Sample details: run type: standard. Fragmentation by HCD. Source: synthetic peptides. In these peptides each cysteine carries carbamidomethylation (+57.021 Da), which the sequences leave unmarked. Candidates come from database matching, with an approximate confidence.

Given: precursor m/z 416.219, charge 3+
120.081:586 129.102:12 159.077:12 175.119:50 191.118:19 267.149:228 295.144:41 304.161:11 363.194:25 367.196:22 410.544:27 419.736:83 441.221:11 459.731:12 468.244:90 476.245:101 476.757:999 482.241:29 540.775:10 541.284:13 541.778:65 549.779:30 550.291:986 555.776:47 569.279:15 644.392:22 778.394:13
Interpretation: FFNLRQHER
How sure: very strong
Mods: none | Chemical formula: C56H83N19O14 | Theoretical neutral mass: 1245.6367 Da | Cleavages seen: 8 of 8 | Residues whose order the peaks leave open: none
Peak annotations:
  476.757 y_7^2
  550.291 y_8^2
  120.081 immonium F
  267.149 a_2
  468.244 y_7-NH3^2
  419.736 y_6^2
  541.778 y_8-NH3^2
  175.119 y_1
  295.144 b_2
  410.544 prec-NH3^3
  363.194 y_5^2
  367.196 y_8^3
  569.279 y_4
  541.284 y_8-H2O^2
  441.221 y_3
  304.161 y_2